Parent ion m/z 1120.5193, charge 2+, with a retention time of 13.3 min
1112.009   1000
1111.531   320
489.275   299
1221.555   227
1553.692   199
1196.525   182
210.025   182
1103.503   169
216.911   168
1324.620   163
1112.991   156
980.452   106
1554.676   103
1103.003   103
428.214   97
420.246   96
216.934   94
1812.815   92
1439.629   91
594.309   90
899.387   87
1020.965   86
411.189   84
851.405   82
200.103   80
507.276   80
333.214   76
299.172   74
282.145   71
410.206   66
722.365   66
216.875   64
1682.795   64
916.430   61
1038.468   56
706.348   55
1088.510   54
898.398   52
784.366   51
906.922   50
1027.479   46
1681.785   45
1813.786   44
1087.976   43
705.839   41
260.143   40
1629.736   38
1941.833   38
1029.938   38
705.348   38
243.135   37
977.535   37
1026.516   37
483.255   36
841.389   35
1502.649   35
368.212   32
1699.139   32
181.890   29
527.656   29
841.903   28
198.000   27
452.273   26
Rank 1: QAVEMKNDKSEEEQSSSSVK [0.99]
Mods: none
Precursor error: -1.5 ppm
Matched intensity: 68%
Bond coverage: 15 of 19
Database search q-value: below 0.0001
From protein: Heterogeneous nuclear ribonucleoproteins C1/C2 (HNRNPC, P07910)
Residues: 224-243
Organism: Homo sapiens
Measured neutral mass: 2239.024 Da
Stretches of unproven order: Q1-A2, S10-E11, S18-K20
Assigned peaks: 333.214 -> y3; 420.246 -> y4; 507.276 -> y5; 594.309 -> y6; 722.365 -> y7; 851.405 -> y8; 980.452 -> y9; 1196.525 -> y11; 1324.620 -> y12; 1439.629 -> y13; 1553.692 -> y14; 1681.785 -> y15; 841.389 -> y15^2; 1812.815 -> y16; 906.922 -> y16^2; 1020.965 -> y18^2; 200.103 -> b2; 299.172 -> b3; 428.214 -> b4; 916.430 -> b8; 489.275 -> y5-H2O; 705.348 -> y7-NH3; 282.145 -> b3-NH3; 410.206 -> b4-H2O; 411.189 -> b4-NH3; 784.366 -> b7-NH3; 898.398 -> b8-H2O; 899.387 -> b8-NH3; 1026.516 -> b9-H2O; 1027.479 -> b9-NH3; 1038.468 -> b19-H2O^2; 1111.531 -> prec-H2O^2; 1112.009 -> prec-NH3^2; 260.143 -> int(MK); 1682.795 -> y15+i

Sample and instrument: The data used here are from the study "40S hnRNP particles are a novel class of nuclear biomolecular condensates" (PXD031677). The sample analysed here came from Homo sapiens. Proteolytic enzyme: trypsin.